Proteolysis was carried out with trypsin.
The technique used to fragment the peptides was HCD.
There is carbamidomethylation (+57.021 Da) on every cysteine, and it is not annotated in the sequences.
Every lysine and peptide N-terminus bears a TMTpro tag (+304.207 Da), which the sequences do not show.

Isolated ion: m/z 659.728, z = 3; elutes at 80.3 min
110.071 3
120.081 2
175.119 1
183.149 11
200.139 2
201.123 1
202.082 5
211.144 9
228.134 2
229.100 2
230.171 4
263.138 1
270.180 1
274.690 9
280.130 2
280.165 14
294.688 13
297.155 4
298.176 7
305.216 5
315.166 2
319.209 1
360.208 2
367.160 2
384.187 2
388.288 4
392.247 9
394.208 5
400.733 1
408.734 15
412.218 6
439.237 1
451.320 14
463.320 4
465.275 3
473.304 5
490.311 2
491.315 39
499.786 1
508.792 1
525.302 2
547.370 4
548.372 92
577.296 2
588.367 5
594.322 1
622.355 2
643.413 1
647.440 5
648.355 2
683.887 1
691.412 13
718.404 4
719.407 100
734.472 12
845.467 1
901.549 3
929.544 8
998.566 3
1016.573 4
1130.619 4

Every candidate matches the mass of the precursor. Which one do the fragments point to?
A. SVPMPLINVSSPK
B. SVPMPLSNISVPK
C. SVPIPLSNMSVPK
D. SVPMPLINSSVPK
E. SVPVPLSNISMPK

B; SVPMPLSNISVPK. b and y ions matched to peaks: 8 for A, 12 for B, 8 for C, 10 for D and 6 for E.

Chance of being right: 99%
Explained peaks:
* 451.320 = y_1
* 548.372 = y_2
* 274.690 = y_2++
* 647.440 = y_3
* 734.472 = y_4
* 392.247 = b_1
* 491.315 = b_2
* 588.367 = b_3
* 719.407 = b_4
* 929.544 = b_6
* 1016.573 = b_7
* 1130.619 = b_8
* 473.304 = b_2-H2O
* 998.566 = b_7-H2O
* 463.320 = a_2
* 691.412 = a_4
* 901.549 = a_6
* 183.149 = internal PL-CO
* 200.139 = internal NI-CO
* 201.123 = internal LS
* 202.082 = internal SN
* 211.144 = internal PL
* 228.134 = internal NI
* 229.100 = internal PM
* 280.165 = internal PLS-H2O
* 297.155 = internal LSN-H2O
* 298.176 = internal PLS
* 315.166 = internal LSN
* 412.218 = internal PLSN
* 439.237 = internal PMPL
* 525.302 = internal PLSNI
* 305.216 = intact tag